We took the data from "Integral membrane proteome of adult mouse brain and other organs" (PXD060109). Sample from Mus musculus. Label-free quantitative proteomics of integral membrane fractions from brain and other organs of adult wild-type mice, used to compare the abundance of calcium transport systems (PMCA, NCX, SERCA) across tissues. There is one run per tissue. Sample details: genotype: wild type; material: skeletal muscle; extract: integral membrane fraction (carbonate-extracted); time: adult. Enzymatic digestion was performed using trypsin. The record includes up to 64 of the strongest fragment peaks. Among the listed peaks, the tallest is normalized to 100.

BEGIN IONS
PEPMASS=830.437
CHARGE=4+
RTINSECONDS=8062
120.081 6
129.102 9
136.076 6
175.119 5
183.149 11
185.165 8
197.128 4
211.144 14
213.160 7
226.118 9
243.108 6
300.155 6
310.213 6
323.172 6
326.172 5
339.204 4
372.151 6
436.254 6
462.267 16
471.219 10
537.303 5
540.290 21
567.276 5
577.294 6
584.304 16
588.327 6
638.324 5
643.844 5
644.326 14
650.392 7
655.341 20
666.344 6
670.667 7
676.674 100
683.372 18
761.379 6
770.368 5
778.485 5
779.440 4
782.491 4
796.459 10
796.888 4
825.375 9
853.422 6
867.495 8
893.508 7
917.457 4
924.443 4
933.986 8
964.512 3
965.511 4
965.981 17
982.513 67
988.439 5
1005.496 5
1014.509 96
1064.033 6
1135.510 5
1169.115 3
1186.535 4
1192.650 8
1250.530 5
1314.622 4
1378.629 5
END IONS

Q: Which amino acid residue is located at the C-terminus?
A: Arginine, symbol R.

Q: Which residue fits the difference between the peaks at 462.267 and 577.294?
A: They sit 115.027 apart, and that matches aspartate (D) (residue mass 115.027).

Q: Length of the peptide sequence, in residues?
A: 29 residues long.

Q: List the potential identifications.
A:
1. LVNQEVLADPLVPPQLTIKDFYM[Oxidation]TDSISR (99%)

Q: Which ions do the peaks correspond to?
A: 676.674 (y(17)+++); 1014.509 (y(17)++); 982.513 (b(9)+); 683.372 (b(6)+); 965.981 (y(16)++); 462.267 (y(4)+); 584.304 (b(5)+); 644.326 (y(16)+++); 211.144 (int. PL); 183.149 (int. PL-CO); 471.219 (int. VNQE); 796.459 (b(7)+); 226.118 (int. PQ); 825.375 (y(7)+); 1192.650 (b(11)+); 185.165 (a(2)+); 933.986 (y(16)-CH4SO++); 867.495 (b(8)+); 213.160 (b(2)+); 577.294 (y(5)+); 761.379 (y(7)-CH4SO+); 666.344 (b(6)-NH3+); 120.081 (imm(F)); 323.172 (int. PPQ); 436.254 (int. PPQL); 300.155 (int. LAD); 372.151 (int. NQE); 136.076 (imm(Y)); 243.108 (int. NQ); 310.213 (int. PLV); 1064.033 (y(18)++); 853.422 (y(14)++); 1378.629 (y(11)+); 1250.530 (y(10)+); 537.303 (int. PPQLT); 1005.496 (y(17)-H2O++); 175.119 (y(1)+); 326.172 (int. DPL); 988.439 (y(8)+); 567.276 (b(5)-NH3+); 1135.510 (y(9)+); 924.443 (y(8)-CH4SO+); 1186.535 (y(10)-CH4SO+); 965.511 (b(9)-H2O+ iso1); 339.204 (int. PQL); 796.888 (y(13)++); 197.128 (int. VP); 917.457 (y(15)++); 1169.115 (y(20)++); 964.512 (b(9)-H2O+)

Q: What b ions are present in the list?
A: b2, b5, b6, b7, b8, b9 and b11.

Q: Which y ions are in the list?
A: y1, y4, y5, y7, y8, y9, y10, y11, y13, y14, y15, y16, y17, y18 and y20.